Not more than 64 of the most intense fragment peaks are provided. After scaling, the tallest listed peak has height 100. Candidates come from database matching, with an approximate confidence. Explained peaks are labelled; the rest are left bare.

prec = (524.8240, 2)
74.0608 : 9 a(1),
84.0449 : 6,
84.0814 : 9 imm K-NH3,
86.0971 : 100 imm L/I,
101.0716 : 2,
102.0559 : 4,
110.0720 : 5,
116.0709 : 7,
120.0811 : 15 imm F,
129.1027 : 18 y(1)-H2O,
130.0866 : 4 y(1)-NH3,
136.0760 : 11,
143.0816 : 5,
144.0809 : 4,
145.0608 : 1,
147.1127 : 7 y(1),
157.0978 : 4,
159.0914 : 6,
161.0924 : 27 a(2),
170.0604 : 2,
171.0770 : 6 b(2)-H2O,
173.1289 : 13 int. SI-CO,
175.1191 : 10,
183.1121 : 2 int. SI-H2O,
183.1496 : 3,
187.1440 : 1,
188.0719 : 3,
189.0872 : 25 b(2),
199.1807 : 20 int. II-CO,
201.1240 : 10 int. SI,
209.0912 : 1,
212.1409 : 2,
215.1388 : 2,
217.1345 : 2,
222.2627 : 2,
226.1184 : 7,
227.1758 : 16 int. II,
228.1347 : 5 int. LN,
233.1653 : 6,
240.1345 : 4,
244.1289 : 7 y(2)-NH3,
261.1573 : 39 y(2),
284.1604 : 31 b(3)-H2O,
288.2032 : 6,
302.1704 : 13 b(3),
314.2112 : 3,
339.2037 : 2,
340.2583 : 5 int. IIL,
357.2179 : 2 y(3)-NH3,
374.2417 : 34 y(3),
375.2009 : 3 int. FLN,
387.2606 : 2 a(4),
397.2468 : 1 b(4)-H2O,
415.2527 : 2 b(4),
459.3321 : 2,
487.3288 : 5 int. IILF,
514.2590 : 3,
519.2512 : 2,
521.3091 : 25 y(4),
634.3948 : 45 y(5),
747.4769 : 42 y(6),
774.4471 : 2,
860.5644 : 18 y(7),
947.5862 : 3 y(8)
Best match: TSIILFLNK
Est. probability: 99%
Modifications: none
Molecular formula: C50H85N11O13
Bonds covered: 8 of 8
Neutral mass: 1047.633 Da

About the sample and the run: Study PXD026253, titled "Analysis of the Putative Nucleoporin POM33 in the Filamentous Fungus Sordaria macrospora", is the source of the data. Source organism: Sordaria macrospora. Mycelium grown 3 d in liquid BMM; anti-TagRFP-T immunoprecipitation on Protein G Dynabeads; SDS-PAGE, lanes cut into 4 pieces, tryptic in-gel digestion, C18 StageTips; nanoLC C18 94 min gradient, Q Exactive HF, top10 HCD DDA; MaxQuant LFQ. Experimental condition: material: mycelium; medium: biomalt maize medium (BMM), liquid; time: 3 days growth; extract: anti-TagRFP-T pulldown, in-gel tryptic digest. Digested with trypsin. The instrument used was Q Exactive HF. Where isotope peaks gave a fragment's charge, it was converted to its singly charged m/z.